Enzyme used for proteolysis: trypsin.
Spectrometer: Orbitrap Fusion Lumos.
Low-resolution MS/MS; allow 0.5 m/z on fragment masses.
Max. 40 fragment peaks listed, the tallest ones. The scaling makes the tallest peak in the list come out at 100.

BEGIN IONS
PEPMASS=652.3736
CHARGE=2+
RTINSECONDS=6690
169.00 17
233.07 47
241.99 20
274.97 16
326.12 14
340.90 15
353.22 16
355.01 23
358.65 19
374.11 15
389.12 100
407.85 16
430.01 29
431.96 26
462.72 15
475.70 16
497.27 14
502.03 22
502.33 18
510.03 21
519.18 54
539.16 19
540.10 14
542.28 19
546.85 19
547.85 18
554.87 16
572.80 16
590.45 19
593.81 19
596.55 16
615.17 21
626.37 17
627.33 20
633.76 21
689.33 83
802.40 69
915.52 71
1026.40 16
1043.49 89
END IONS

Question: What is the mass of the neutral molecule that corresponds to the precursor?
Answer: The m/z less the proton mass (1.00728), all multiplied by 2, is 1302.733 Da.

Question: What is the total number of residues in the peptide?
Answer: 12 residues in total.

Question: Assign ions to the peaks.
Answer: y5+ 519.18, y7+ 689.33, y8+ 802.40, y9+ 915.52, y10+ 1043.49, b3+ 389.12, b4+ 502.03, b5+ 615.17, a2+ 233.07

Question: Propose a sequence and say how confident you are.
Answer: {"M(ox)IQILGISGSLR": 0.99}

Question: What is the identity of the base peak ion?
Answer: For m/z 389.12, the assignment is b3+: the first 3 residues (MIQ), charge 1+.

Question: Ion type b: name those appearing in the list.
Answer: b3, b4 and b5.

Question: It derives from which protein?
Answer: NAD(P)H-dependent oxidoreductase (H16_A1676, Q0KB16), residues 1 to 12.